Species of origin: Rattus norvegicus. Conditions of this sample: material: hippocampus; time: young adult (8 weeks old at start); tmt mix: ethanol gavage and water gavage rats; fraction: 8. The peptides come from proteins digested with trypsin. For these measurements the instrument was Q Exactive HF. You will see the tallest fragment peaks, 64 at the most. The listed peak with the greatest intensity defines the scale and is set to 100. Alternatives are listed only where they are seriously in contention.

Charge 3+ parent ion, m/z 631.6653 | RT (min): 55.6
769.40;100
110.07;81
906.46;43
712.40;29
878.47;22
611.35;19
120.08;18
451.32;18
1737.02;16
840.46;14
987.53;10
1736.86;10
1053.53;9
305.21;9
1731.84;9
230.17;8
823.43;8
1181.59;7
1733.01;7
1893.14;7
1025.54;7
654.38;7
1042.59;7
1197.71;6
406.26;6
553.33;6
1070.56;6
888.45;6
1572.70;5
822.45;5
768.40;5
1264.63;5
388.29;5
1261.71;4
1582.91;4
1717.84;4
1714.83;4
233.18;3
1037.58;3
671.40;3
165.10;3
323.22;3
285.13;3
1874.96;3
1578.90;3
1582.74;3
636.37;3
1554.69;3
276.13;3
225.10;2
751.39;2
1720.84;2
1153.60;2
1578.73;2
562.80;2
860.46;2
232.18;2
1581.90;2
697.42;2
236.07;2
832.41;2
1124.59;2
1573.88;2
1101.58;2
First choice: [TMTpro]-TFTDHFQTC[Carbamidomethyl]K[TMTpro] (firm)
Modifications: a TMTpro tag on the N-terminus, carbamidomethylation on C9 and a TMTpro tag on K10
Matched intensity: 74%
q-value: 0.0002
From protein: Repulsive guidance molecule BMP co-receptor a (Rgma, D4A188)
Residues: 174-183
Protein's organism: Rattus norvegicus
Precursor neutral mass: 1891.974 Da
Order taken from the database: none
Peak labels: y1 = 451.32 | y2 = 611.35 | y3 = 712.40 | y4 = 840.46 | y5 = 987.53 | y6 = 1124.59 | y6^2 = 562.80 | b1 = 406.26 | b2 = 553.33 | b3 = 654.38 | b4 = 769.40 | b5 = 906.46 | b6 = 1053.53 | b7 = 1181.59 | y4-H2O = 822.45 | y4-NH3 = 823.43 | b3-H2O = 636.37 | b4-H2O = 751.39 | b5-H2O = 888.45 | b8-H2O = 1264.63 | a5 = 878.47 | a6 = 1025.54 | a7 = 1153.60 | internal-FQ = 276.13 | internal-HF = 285.13 | H immonium = 110.07 | F immonium = 120.08 | cleaved tag = 305.21